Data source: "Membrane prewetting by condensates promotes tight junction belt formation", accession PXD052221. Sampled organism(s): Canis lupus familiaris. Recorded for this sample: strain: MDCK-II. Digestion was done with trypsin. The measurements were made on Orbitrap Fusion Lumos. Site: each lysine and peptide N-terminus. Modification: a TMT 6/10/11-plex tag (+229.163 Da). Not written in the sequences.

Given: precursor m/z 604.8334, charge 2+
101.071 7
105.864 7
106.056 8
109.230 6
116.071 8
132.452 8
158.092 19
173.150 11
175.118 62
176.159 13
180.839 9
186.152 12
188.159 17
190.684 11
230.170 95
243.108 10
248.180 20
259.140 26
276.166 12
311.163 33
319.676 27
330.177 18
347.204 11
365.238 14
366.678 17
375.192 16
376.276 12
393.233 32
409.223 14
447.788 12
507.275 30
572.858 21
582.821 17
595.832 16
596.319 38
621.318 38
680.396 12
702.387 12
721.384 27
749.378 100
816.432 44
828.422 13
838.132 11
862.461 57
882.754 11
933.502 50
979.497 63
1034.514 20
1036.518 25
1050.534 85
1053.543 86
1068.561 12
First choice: YNNQLATR
Conf.: very high, 99%
Other contenders: none in contention
Error: +0.8 ppm | Measured neutral mass: 1207.652 Da | Residues the ladder does not order: none
Fragment assignments:
101.071,immonium Q
158.092,y1-NH3
175.118,y1
230.170,whole tag
243.108,internal NQ
259.140,y2-NH3
276.166,y2
330.177,y3-NH3
347.204,y3
365.238,a1
393.233,b1
507.275,b2
595.832,parent-H2O 2+
596.319,parent-NH3 2+
621.318,b3
702.387,y6
721.384,a4
749.378,b4
816.432,y7
862.461,b5
933.502,b6